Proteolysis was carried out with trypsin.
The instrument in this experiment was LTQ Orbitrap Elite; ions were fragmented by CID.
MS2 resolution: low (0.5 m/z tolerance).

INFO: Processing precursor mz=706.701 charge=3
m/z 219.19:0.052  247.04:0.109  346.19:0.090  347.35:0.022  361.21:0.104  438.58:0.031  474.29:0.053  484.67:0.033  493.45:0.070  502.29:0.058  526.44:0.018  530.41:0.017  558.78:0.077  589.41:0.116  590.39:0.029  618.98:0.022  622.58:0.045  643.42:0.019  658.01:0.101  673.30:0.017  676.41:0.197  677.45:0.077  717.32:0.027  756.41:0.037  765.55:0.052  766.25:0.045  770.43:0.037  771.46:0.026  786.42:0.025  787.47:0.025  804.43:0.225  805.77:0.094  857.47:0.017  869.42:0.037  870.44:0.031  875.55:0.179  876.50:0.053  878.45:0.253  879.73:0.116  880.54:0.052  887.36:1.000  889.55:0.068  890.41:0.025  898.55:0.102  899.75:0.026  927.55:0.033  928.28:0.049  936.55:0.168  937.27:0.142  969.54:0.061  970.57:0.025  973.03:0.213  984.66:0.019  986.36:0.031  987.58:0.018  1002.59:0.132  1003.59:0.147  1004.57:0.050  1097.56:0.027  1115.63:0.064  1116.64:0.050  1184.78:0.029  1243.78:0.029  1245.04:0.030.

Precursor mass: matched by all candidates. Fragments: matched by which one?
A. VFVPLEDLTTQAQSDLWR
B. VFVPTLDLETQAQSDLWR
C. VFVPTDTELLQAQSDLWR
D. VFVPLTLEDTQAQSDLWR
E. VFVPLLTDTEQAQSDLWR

C = VFVPTDTELLQAQSDLWR. Match counts for b and y ions: 16 for A, 16 for B, 19 for C, 17 for D and 17 for E.

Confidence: firm
Marked peaks: 361.21 [y(2)]; 474.29 [y(3)]; 589.41 [y(4)]; 676.41 [y(5)]; 804.43 [y(6)]; 875.55 [y(7)]; 1003.59 [y(8)]; 887.36 [y(15)++]; 936.55 [y(16)++]; 346.19 [b(3)]; 889.55 [b(8)]; 1002.59 [b(9)]; 1115.63 [b(10)]; 1243.78 [b(11)]; 622.58 [b(11)++]; 658.01 [b(12)++]; 765.55 [b(14)++]; 879.73 [b(16)++]; 786.42 [y(6)-H2O]; 787.47 [y(6)-NH3]; 927.55 [y(16)-H2O++]; 756.41 [b(14)-H2O++]; 219.19 [a(2)]; 590.39 [y(4) isotope]; 677.45 [y(5) isotope]; 876.50 [y(7) isotope]; 890.41 [b(8) isotope]; 1004.57 [y(8) isotope]